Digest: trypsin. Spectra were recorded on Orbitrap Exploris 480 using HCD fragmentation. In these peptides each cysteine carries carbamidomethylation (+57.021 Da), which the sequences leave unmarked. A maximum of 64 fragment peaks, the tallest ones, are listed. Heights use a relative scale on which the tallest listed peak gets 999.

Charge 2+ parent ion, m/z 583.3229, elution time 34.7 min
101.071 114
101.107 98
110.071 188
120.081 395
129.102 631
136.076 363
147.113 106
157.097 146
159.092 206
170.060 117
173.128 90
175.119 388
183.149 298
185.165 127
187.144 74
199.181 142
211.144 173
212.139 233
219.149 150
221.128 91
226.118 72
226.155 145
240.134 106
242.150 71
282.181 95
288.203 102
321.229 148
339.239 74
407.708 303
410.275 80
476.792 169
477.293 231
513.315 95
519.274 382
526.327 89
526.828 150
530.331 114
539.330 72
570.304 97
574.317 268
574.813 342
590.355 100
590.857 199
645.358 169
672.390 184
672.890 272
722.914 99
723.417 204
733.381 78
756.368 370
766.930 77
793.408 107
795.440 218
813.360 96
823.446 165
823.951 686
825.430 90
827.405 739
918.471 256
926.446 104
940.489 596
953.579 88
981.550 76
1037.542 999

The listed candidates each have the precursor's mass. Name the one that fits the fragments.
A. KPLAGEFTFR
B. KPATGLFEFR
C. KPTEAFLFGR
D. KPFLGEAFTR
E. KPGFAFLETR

KPLAGEFTFR (A). Looking at matched b and y ions, we get 10 for A, 5 for B, 5 for C, 6 for D and 5 for E.

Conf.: high, 99%
Peak identities:
101.107 → a1+
120.081 → imm F
175.119 → y1+
226.155 → b2+
242.150 → internal-LAG
282.181 → internal-PLA
321.229 → b3-H2O+
339.239 → b3+
410.275 → b4+
519.274 → y9++
570.304 → y4+
574.317 → precursor-H2O++
574.813 → precursor-NH3++
756.368 → y6+
827.405 → y7+
940.489 → y8+
1037.542 → y9+